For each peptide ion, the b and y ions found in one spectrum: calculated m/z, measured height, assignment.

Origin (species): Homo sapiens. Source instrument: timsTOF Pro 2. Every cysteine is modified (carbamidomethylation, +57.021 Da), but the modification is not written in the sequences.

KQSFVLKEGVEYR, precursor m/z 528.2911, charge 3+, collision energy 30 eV
{338.182, 11%} y2
{440.730, 9%} y7^2
{467.225, 26%} y3
{497.272, 43%} y8^2
{566.293, 42%} y4
{590.330, 55%} b5
{623.315, 9%} y5
{623.346, 64%} b11^2
{752.357, 100%} y6
{880.452, 32%} y7
{993.536, 10%} y8

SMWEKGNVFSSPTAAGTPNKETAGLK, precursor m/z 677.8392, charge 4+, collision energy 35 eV
{260.197, 48%} y2
{317.218, 15%} y3
{388.255, 21%} y4
{405.159, 14%} b3
{417.184, 17%} b7^2
{430.745, 28%} y8^2
{479.272, 55%} y9^2
{489.303, 15%} y5
{529.796, 15%} y10^2
{534.202, 36%} b4
{540.253, 13%} b9^2
{593.825, 100%} y12^2
{618.346, 7%} y6
{629.344, 19%} y13^2
{662.297, 7%} b5
{679.867, 42%} y14^2
{719.318, 21%} b6
{728.394, 34%} y15^2
{746.441, 31%} y7
{771.910, 26%} y16^2
{815.426, 46%} y17^2
{833.361, 30%} b7
{860.484, 17%} y8
{888.960, 18%} y18^2
{932.429, 34%} b8
{957.536, 75%} y9
{1058.584, 20%} y10
{1079.498, 7%} b9
{1115.605, 8%} y11
{1152.595, 17%} y23^2
{1186.643, 8%} y12
{1257.680, 22%} y13

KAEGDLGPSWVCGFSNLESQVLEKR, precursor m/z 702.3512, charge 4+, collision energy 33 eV
{430.253, 43%} y7^2
{432.257, 49%} y3
{494.775, 100%} y8^2
{501.230, 44%} b5
{545.341, 10%} y4
{614.314, 10%} b6
{644.409, 40%} y5
{651.854, 48%} y11^2
{671.336, 27%} b7
{753.899, 35%} y13^2
{772.468, 20%} y6
{833.914, 86%} y14^2
{855.421, 24%} b9
{859.500, 38%} y7
{883.449, 47%} y15^2
{988.542, 27%} y8
{1020.004, 10%} y17^2
{1041.500, 67%} b10
{1101.626, 55%} y9
{1140.568, 36%} b11

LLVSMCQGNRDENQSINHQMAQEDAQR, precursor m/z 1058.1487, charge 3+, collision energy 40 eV
{374.215, 51%} y3
{413.276, 47%} b4
{489.242, 100%} y4
{580.289, 22%} b10^2
{618.284, 49%} y5
{832.406, 20%} b7
{885.403, 45%} y15^2
{1076.479, 41%} y9
{1214.052, 71%} b21^2
{1435.634, 51%} b25^2
{1440.665, 22%} y12

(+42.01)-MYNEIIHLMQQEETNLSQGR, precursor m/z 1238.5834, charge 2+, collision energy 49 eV
{674.358, 26%} y6
{943.434, 52%} b7
{1033.491, 39%} y9
{1056.518, 77%} b8
{1161.549, 100%} y10
{1187.559, 34%} b9
{1289.608, 24%} y11
{1315.617, 52%} b10
{1420.649, 11%} y12
{1443.676, 53%} b11

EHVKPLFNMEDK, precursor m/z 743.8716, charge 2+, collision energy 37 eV
{262.140, 29%} y2
{267.109, 61%} b2
{366.177, 48%} b3
{391.182, 13%} y3
{494.272, 100%} b4
{522.223, 88%} y4
{636.266, 33%} y5
{783.334, 13%} y6
{896.418, 45%} y7
{993.471, 62%} y8
{1096.561, 26%} b9
{1121.566, 56%} y9
{1220.634, 40%} y10
{1340.630, 13%} b11

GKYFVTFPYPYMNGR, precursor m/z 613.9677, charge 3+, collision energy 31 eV
{369.174, 56%} y6^2
{640.287, 44%} y5
{737.340, 100%} y6
{843.440, 96%} b7
{997.456, 77%} y8

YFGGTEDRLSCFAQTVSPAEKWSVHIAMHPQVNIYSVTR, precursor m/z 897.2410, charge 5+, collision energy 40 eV
{311.139, 44%} b2
{368.160, 98%} b3
{476.267, 53%} y8^2
{588.822, 49%} y10^2
{657.352, 56%} y11^2
{717.311, 91%} b12^2
{752.830, 12%} b13^2
{814.932, 54%} y14^2
{867.383, 12%} b15^2
{883.462, 66%} y15^2
{951.526, 61%} y8
{976.512, 59%} y17^2
{1039.484, 95%} b9
{1069.552, 29%} y18^2
{1079.584, 12%} y9
{1133.599, 34%} y19^2
{1176.637, 29%} y10
{1282.166, 48%} y22^2
{1286.547, 12%} b11
{1313.696, 26%} y11
{1325.682, 100%} y23^2
{1504.653, 46%} b13
{1515.774, 42%} y13

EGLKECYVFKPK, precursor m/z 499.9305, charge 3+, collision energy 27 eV
{519.329, 68%} y4
{557.293, 16%} b5
{717.324, 18%} b6
{781.461, 74%} y6
{880.387, 100%} b7

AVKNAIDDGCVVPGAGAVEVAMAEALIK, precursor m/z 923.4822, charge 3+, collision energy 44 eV
{573.361, 38%} y5
{597.372, 92%} b6
{644.398, 20%} y6
{846.475, 100%} y8
{1074.586, 48%} y10
{1173.655, 36%} y11
{1242.615, 33%} b12
{1244.692, 84%} y12
{1526.825, 67%} y16

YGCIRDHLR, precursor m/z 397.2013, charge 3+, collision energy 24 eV
{288.203, 21%} y2
{348.699, 53%} y5^2
{381.123, 25%} b3
{405.241, 27%} y6^2
{425.262, 24%} y3
{485.256, 29%} y7^2
{513.767, 100%} y8^2
{540.289, 18%} y4

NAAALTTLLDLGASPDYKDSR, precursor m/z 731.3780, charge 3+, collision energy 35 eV
{186.087, 85%} b2
{257.124, 46%} b3
{262.151, 46%} y2
{328.162, 46%} b4
{440.712, 93%} y7^2
{441.246, 30%} b5
{484.228, 100%} y8^2
{505.273, 90%} y4
{548.257, 85%} y10^2
{668.336, 60%} y5
{783.363, 31%} y6
{825.920, 70%} y15^2
{880.416, 33%} y7
{932.986, 47%} y17^2
{967.448, 74%} y8
{968.505, 62%} y18^2
{1009.508, 16%} b20^2
{1208.591, 51%} y11
{1323.618, 28%} y12
{1436.702, 78%} y13
{1650.833, 67%} y15

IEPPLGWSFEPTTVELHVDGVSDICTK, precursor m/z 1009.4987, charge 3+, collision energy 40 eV
{243.134, 14%} b2
{437.239, 53%} b4
{521.275, 47%} y4
{550.324, 60%} b5
{607.345, 34%} b6
{615.793, 34%} y11^2
{672.335, 14%} y12^2
{793.424, 46%} b7
{935.964, 86%} y17^2
{967.488, 100%} b17^2
{994.451, 44%} y9
{1000.486, 51%} y18^2
{1074.020, 17%} y19^2
{1074.536, 49%} b19^2
{1117.536, 31%} y20^2
{1210.576, 16%} y21^2
{1230.578, 16%} y11
{1239.086, 53%} y22^2
{1344.155, 33%} y24^2
{1392.681, 90%} y25^2
{1440.692, 61%} b26^2